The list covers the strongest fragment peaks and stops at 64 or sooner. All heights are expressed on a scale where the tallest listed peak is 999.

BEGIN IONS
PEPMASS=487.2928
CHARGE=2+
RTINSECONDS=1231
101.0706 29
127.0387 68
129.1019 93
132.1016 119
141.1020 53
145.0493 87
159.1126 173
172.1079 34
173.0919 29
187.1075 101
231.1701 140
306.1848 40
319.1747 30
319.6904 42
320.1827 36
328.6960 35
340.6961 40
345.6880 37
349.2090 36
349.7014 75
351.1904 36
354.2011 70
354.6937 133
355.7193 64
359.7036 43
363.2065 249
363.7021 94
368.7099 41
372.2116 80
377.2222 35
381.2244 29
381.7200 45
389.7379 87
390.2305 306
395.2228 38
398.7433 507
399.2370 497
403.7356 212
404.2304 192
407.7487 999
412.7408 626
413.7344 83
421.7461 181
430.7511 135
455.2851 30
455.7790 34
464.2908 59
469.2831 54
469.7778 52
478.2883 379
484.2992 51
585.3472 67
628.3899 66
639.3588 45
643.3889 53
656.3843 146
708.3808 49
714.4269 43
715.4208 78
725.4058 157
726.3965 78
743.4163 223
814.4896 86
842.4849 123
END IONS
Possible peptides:
  QARKTASVL (prob. 0.99)
Modifications: none | Molecular formula: C41H76N14O13 | Calculated monoisotopic mass: 972.5716 Da | Intensity explained: 40% | Backbone bonds with an ion: 5 of 8 | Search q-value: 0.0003 | Protein's organism: Homo sapiens | Measured neutral mass: 972.571 Da | Stretches of unproven order: Q1-K4
Assignments:
  412.7408 b8-H2O^2
  478.2883 p-H2O^2
  363.2065 b7-H2O^2
  743.4163 b7
  421.7461 b8^2
  725.4058 b7-H2O
  656.3843 b6
  231.1701 y2
  842.4849 b8
  132.1016 y1
  363.7021 b7-NH3^2
  814.4896 a8
  372.2116 b7^2
  715.4208 a7
  726.3965 b7-NH3
  585.3472 b5
  628.3899 a6
  484.2992 b4
  639.3588 b6-NH3
  319.6904 b6-H2O^2
  320.1827 b6-NH3^2
  328.6960 b6^2
  172.1079 a2
  101.0706 a1

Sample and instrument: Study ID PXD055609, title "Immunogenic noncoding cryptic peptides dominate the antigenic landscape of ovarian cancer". The sample was taken from Homo sapiens. Conditions of this sample: clinical group: metastatic ovarian cancer; extract: HLA class I immunopeptidome. Undigested sample; no protease applied. Mass spectrometer Orbitrap Eclipse, fragmentation HCD.